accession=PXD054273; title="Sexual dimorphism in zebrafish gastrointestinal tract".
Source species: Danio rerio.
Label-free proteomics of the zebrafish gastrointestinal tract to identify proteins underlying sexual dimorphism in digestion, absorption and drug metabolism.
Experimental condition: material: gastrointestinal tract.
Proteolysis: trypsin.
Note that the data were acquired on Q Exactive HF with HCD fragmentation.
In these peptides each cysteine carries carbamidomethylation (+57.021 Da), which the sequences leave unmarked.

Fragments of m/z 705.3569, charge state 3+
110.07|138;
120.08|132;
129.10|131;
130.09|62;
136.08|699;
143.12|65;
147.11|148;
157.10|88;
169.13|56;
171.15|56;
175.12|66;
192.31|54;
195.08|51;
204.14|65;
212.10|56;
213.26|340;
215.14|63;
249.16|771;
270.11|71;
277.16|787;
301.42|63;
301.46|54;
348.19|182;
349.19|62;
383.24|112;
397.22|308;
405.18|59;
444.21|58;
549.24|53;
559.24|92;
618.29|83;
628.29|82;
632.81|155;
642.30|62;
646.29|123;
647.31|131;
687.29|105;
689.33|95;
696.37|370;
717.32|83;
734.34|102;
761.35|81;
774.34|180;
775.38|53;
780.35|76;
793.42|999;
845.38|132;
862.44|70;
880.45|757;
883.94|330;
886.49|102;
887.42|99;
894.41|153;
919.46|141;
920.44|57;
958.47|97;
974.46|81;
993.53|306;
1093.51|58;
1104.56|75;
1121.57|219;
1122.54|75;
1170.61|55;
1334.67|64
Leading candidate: YLAPN[Deamidated]GYGGVQISPPSEHVK
Posterior probability: 0.90
Other candidates: -
Precursor mass error: +0.4 ppm
Backbone bonds with an ion: 9 of 19
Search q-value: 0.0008
Protein: Alpha-amylase (amy2al2, Q6DHR7)
Position in protein: 46-65
Taxon: Danio rerio
Neutral mass: 2113.049 Da
Fragment assignments: 793.42 y7 | 277.16 b2 | 249.16 a2 | 880.45 y8 | 136.08 Y immonium | 696.37 y6 | 883.94 y17²⁺ | 397.22 y7²⁺ | 348.19 b3 | 894.41 b9 | 147.11 y1 | 919.46 y18²⁺ | 110.07 H immonium | 129.10 y1-H2O | 383.24 y3 | 157.10 internal GV | 780.35 b7 | 270.11 internal PN[Deamidated]G | 862.44 y8-H2O | 130.09 y1-NH3